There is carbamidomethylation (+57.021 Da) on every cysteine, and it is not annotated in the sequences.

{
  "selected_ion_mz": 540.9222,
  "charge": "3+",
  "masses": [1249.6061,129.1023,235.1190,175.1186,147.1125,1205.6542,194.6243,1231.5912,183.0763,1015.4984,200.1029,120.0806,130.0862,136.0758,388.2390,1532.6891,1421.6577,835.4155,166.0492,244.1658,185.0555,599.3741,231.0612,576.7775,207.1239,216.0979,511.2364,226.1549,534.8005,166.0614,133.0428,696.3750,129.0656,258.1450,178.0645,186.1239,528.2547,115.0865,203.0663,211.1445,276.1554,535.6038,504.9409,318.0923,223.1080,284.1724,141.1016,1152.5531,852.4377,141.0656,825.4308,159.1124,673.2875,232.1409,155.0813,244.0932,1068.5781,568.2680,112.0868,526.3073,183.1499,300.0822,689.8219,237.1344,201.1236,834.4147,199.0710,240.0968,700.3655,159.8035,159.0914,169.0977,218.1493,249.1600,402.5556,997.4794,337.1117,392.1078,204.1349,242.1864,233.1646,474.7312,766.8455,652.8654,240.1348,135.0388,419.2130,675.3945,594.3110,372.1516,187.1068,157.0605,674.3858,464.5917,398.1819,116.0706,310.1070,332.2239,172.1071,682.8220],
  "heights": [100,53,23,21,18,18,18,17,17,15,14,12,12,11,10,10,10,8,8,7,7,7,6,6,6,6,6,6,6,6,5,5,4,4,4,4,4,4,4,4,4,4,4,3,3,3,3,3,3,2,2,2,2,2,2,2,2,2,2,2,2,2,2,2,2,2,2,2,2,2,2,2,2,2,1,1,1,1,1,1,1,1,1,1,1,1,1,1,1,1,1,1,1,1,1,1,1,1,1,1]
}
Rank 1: AQGDPHYTTFDGRR
Reliability: high
Modifications: none | Calculated monoisotopic mass: 1619.7441 Da | Matched intensity: 51% | Cleavages seen: 8 of 13 | Source protein: IgGFc-binding protein (FCGBP, Q9Y6R7) | Protein's organism: Homo sapiens | Observed mass: 1619.745 Da | Residues whose order the peaks leave open: A1-Q2, T8-D11, G12-R13
Explained peaks: imm R-NH3 at 112.0868 | imm F at 120.0806 | imm Y at 136.0758 | a2 at 172.1071 | y1 at 175.1186 | b2-NH3 at 183.0763 | y3++ at 194.6243 | b2 at 200.1029 | int. PH-CO at 207.1239 | int. PH at 235.1190 | b3-NH3 at 240.0968 | b4 at 372.1516 | y3 at 388.2390 | int. PHY at 398.1819 | y9-NH3++ at 568.2680 | y9++ at 576.7775 | y11++ at 682.8220 | y13-NH3++ at 766.8455 | y7-H2O at 834.4147 | y7 at 852.4377 | y8-H2O at 997.4794 | y8 at 1015.4984 | y9 at 1152.5531 | y10-H2O at 1231.5912 | y10 at 1249.6061 | y12 at 1421.6577 | y13-NH3 at 1532.6891

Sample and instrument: Taxon: Homo sapiens. Recorded for this sample: material: cerebrospinal fluid. The peptides result from digestion with trypsin. Measured on Q Exactive. Fragments with a clear isotope pattern were recalculated as singly charged ions.